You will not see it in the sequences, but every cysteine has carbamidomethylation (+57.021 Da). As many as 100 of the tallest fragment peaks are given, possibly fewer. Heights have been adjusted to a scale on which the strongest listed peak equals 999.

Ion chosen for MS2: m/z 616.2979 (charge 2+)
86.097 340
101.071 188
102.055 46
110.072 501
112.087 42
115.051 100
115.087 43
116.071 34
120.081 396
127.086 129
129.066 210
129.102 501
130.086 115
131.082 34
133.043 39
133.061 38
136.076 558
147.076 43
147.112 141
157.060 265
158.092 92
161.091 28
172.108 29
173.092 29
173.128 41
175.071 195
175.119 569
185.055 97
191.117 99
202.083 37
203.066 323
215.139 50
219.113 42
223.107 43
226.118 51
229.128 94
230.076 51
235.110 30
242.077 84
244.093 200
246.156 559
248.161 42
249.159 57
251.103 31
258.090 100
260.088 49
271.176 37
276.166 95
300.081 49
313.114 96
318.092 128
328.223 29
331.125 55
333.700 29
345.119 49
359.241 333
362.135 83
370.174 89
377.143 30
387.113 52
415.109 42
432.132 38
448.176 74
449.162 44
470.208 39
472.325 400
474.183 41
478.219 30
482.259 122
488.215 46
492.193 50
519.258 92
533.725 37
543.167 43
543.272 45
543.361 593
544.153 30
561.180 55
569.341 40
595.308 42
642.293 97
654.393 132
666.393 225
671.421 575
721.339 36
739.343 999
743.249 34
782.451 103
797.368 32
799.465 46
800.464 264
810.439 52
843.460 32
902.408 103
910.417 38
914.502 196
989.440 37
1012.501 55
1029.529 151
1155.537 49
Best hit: SDDNEQALIAR
Est. probability: 99%
PTMs: none
Molecular formula: C49H82N16O21
Theoretical neutral mass: 1230.5840 Da
Matched intensity: 46%
Bonds covered: 9 of 10
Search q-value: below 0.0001
Species: Dreissena polymorpha
Precursor neutral mass: 1230.581 Da
Residues whose order the peaks leave open: S1-D2
Assigned peaks:
| m/z | ion |
|---|---|
| 543.361 | y5 |
| 671.421 | y6 |
| 175.119 | y1 |
| 246.156 | y2 |
| 472.325 | y4 |
| 86.097 | imm(L/I) |
| 359.241 | y3 |
| 203.066 | b2 |
| 800.464 | y7 |
| 244.093 | internal NE |
| 914.502 | y8 |
| 175.071 | a2 |
| 101.071 | imm(Q) |
| 1029.529 | y9 |
| 654.393 | y6-17 |
| 318.092 | b3 |
| 782.451 | y7-18 |
| 185.055 | b2-18 |
| 229.128 | y2-17 |
| 158.092 | y1-17 |
| 1012.501 | y9-17 |
| 561.180 | b5 |
| 230.076 | internal DN |
| 300.081 | b3-18 |
| 102.055 | imm(E) |
| 543.167 | b5-18 |
| 112.087 | imm(R-17) |
| 415.109 | b4-17 |
| 432.132 | b4 |
| 202.083 | internal DN-28 |
| 743.249 | b7-17 |
| 544.153 | b5-17 |

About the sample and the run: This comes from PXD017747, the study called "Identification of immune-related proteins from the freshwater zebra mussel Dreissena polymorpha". The sample was taken from Dreissena polymorpha. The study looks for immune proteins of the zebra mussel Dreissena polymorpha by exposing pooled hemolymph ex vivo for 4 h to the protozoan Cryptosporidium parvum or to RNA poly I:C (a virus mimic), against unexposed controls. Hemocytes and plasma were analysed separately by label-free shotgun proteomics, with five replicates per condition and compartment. Peptides were produced with trypsin as the protease. Spectra from Q Exactive HF.